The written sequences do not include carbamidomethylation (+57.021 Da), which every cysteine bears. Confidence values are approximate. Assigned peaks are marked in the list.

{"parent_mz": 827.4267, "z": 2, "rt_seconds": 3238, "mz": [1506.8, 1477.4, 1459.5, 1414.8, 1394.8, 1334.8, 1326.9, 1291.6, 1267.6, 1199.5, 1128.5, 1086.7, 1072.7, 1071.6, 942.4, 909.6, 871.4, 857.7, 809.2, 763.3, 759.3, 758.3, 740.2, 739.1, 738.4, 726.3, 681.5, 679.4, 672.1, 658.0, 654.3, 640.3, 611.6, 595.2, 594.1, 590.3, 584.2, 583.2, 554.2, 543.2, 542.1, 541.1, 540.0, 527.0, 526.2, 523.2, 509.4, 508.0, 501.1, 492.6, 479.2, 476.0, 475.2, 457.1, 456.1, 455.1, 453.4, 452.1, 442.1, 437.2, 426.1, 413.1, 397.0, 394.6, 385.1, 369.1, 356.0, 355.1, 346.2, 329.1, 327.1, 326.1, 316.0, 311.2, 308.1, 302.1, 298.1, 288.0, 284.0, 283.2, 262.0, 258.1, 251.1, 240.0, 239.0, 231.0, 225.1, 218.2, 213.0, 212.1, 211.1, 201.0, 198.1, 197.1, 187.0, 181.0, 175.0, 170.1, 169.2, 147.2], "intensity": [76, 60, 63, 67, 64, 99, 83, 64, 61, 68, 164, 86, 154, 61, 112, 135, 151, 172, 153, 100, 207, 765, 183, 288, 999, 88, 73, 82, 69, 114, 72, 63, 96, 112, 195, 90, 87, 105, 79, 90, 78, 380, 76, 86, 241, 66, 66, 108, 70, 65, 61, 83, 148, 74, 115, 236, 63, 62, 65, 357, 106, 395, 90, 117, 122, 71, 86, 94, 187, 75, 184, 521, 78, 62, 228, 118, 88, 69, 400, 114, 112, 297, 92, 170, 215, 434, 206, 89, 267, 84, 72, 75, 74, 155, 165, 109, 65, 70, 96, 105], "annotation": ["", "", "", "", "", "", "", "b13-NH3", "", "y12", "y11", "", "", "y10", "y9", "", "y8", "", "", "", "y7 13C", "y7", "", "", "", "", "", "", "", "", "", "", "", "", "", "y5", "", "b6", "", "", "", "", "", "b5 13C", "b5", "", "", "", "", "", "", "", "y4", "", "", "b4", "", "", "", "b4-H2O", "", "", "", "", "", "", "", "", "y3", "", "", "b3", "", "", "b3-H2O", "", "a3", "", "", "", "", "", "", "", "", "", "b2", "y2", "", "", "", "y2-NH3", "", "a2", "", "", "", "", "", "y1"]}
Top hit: [-17.0265]-QITEAGEALPADEKAK, high, 99%
Modified residues: cyclisation to pyroglutamate on the N-terminus | Calculated mass: 1652.8257 Da | Precursor mass error: +7.9 ppm | Backbone bonds with an ion: 13 of 15 | Measured neutral mass: 1652.839 Da | Order not shown by the fragments: Q1-I2, P10-A11

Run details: Organisms in this study: Vibrio cholerae O1 biovar El Tor str. N16961 and Vibrio phage ICP1_2006_E. Conditions of this sample: strain: ICP1_2006_Dha_E deltaCRISPR deltacas2-3; material: purified ICP1 virions; genotype: PLE-negative host; treatment: infection with ICP1_2006_Dha_E deltaCRISPR deltacas2-3 at MOI 2.5. Cleaved with trypsin. Instrument used: Orbitrap Fusion Lumos. Fragmentation used: HCD. Low-resolution MS/MS; allow 0.5 m/z on fragment masses.